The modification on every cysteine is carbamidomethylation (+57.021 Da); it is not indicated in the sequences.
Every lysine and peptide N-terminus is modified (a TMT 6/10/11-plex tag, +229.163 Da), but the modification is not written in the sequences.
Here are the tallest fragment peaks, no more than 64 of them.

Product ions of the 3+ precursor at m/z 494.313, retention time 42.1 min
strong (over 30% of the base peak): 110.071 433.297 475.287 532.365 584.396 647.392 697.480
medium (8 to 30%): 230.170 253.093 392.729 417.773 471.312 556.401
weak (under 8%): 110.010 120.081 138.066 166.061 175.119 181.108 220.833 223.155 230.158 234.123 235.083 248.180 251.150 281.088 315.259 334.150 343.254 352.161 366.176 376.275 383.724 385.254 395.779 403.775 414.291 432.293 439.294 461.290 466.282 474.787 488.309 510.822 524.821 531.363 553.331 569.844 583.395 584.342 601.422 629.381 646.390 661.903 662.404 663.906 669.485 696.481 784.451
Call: IAGLLHDVGK
ID confidence: 99%
Other contenders: none close
Modified residues: only the fixed ones; Elemental formula: C62[13C]8H119N15[15N]2O17; Monoisotopic mass: 1479.9179 Da; Matched intensity: 90%; Cleavages seen: 9 of 9; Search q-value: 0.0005; Observed mass: 1479.917 Da; Residues whose order the peaks leave open: none
Peak annotations:
110.071  imm(H)
223.155  int LH-CO
230.170  cleaved tag
251.150  int LH
253.093  int HD
315.259  a1
343.254  b1
352.161  int HDV
366.176  int LHD
376.275  y1
383.724  y5-H2O++
392.729  y5++
414.291  b2
417.773  b6++
433.297  y2
466.282  b7-H2O++
471.312  b3
475.287  b7++
488.309  parent-H2O+++
524.821  b8++
532.365  y3
553.331  b9++
556.401  a4
569.844  y9++
584.396  b4
629.381  y4-H2O
647.392  y4
669.485  a5
697.480  b5
784.451  y5

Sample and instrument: The specimen is from Oceanidesulfovibrio marinus. Sample details: run type: fraction series; strain: CS1; material: cells. Proteins were cut into peptides with trypsin. Run on Q Exactive Plus, fragmented with HCD.